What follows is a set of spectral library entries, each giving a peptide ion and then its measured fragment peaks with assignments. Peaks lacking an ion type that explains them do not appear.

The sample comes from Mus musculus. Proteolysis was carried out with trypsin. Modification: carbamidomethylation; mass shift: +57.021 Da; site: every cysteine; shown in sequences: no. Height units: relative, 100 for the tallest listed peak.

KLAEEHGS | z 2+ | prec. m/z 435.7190
101.11   11 = a1
106.05   5 = y1
110.07   86 = imm(H)
145.06   11 = y2-H2O
163.07   12 = y2
195.09   8 = HG internal
224.18   11 = b2-H2O
225.16   10 = b2-NH3
242.19   9 = b2
249.10   7 = EH-H2O internal
267.11   18 = EH internal
282.12   7 = y3-H2O
300.13   60 = y3
346.17   16 = b6-NH3^2+
354.69   32 = b6^2+
374.68   8 = b7-NH3^2+
383.20   14 = b7^2+
426.71   8 = p-H2O^2+
427.21   27 = p-NH3^2+
429.17   21 = y4
467.19   23 = AEEH internal
540.20   8 = y5-H2O
553.29   6 = b5-H2O
554.28   9 = b5-NH3
558.21   14 = y5
571.31   16 = b5
611.24   14 = y6-H2O
629.25   100 = y6
680.37   5 = a6
708.37   6 = b6
724.32   14 = y7-H2O
742.34   79 = y7
Reliability: confident

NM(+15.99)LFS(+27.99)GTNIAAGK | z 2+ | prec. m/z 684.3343
120.08   8 = imm(F)
129.10   19 = y1-H2O
130.09   5 = y1-NH3
147.11   10 = y1
157.13   5 = IA-CO internal
185.13   3 = IA internal
186.12   4 = y2-H2O
198.09   13 = b2-CH4SO
204.13   16 = y2
233.13   6 = M(+15.99)L-CO internal
245.06   15 = b2-NH3
261.13   3 = M(+15.99)L internal
262.09   100 = b2
275.17   19 = y3
311.17   15 = b3-CH4SO
346.21   27 = y4
357.16   3 = b3-H2O
358.14   5 = b3-NH3
375.17   25 = b3
459.29   7 = y5
573.34   6 = y6
674.38   3 = y7
675.34   3 = p-H2O^2+
731.41   11 = y8
828.42   11 = y9-H2O
846.43   31 = y9
993.50   50 = y10
1106.58   31 = y11
Reliability: fairly confident

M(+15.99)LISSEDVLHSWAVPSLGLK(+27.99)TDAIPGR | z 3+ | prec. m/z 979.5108
110.07   9 = imm(H)
159.09   7 = imm(W)
167.08   8 = PS-H2O internal
175.12   15 = y1
185.09   9 = PS internal
197.13   7 = b2-CH4SO
233.13   56 = a2
261.13   40 = b2
282.18   5 = AIP internal
310.21   11 = b3-CH4SO
312.17   7 = y3-NH3
329.19   98 = y3
355.20   7 = AVPS internal
374.21   54 = b3
442.28   10 = y4
513.31   29 = y5
624.37   6 = PSLGLK(+27.99) internal
628.34   13 = y6
676.88   34 = y13^2+
729.39   28 = y7
734.36   5 = b13-H2O^2+
743.35   11 = b13^2+
885.48   25 = y8
998.56   10 = y9
1055.58   49 = y10
1168.68   9 = y11
1228.58   5 = b11
1255.71   12 = y12
1282.18   9 = y24^2+
1338.69   7 = y25^2+
1352.75   100 = y13
1414.66   8 = b12
1451.81   8 = y14
1485.71   14 = b13
1520.78   11 = b14-CH4SO
1584.77   29 = b14
1708.92   5 = y16
1795.95   6 = y17
Reliability: fairly confident

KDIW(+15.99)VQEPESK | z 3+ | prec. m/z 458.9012
101.07   49 = imm(Q)
102.06   46 = imm(E)
129.10   94 = y1-H2O
130.09   29 = y1-NH3
147.11   48 = y1
159.09   12 = imm(W)
173.09   12 = y3-H2O^2+
201.12   37 = DI-CO internal
216.13   16 = a2
226.12   20 = b2-H2O
227.10   21 = b2-NH3
228.13   13 = VQ internal
229.12   15 = DI internal
230.62   22 = y4^2+
234.14   80 = y2
240.10   19 = QE-H2O internal
244.13   25 = b2
258.11   13 = QE internal
280.15   13 = b4^2+
314.13   13 = PES internal
316.16   20 = IW(+15.99) internal
339.20   12 = b3-H2O
345.17   17 = y3-H2O
357.21   51 = b3
431.19   16 = DIW(+15.99) internal
442.23   16 = y4-H2O
541.28   18 = b4-H2O
559.29   100 = b4
589.28   25 = y5
658.35   39 = b5
699.33   15 = y6-H2O
700.31   40 = y6-NH3
717.34   20 = y6
Reliability: fairly confident